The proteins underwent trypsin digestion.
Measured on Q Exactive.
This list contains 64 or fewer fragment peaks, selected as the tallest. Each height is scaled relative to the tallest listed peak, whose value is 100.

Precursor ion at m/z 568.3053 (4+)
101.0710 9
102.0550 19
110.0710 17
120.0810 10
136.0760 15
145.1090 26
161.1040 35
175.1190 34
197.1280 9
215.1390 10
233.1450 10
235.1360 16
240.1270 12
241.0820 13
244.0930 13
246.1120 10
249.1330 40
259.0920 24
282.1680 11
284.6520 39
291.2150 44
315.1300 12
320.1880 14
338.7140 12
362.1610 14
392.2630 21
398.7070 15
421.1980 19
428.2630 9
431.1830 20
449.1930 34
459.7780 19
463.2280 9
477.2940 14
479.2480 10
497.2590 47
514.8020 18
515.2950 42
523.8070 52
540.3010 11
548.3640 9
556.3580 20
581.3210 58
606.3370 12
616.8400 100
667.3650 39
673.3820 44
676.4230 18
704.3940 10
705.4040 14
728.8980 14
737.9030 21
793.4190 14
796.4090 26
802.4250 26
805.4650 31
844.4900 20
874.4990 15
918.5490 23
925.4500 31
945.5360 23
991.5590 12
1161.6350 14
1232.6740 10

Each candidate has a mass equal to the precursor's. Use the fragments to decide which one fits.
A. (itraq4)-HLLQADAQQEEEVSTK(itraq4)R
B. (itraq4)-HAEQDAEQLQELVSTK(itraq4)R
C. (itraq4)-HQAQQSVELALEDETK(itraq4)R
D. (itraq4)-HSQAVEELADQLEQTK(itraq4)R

Answer: D
b and y ion matches: 3 for A, 3 for B, 3 for C and 24 for D.

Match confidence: near certain
Peaks accounted for:
101.0710  Imm-Q
102.0550  Imm-E
110.0710  Imm-H
145.1090  intact tag
175.1190  y1
240.1270  b3-H2O²⁺
241.0820  internal-EE-H2O
244.0930  internal-DQ
249.1330  b3²⁺
259.0920  internal-EE
282.1680  b1
284.6520  b4²⁺
315.1300  internal-ADQ
338.7140  y4²⁺
398.7070  b6²⁺
459.7780  y6²⁺
463.2280  b7²⁺
479.2480  b3-H2O
497.2590  b3
514.8020  y7-H2O²⁺
515.2950  y7-NH3²⁺
523.8070  y7²⁺
548.3640  y3
581.3210  y8²⁺
616.8400  y9²⁺
667.3650  b5
673.3820  y10²⁺
676.4230  y4
728.8980  y11-H2O²⁺
737.9030  y11²⁺
793.4190  y12-H2O²⁺
796.4090  b6
802.4250  y12²⁺
805.4650  y5
918.5490  y6
925.4500  b7
1161.6350  y8
1232.6740  y9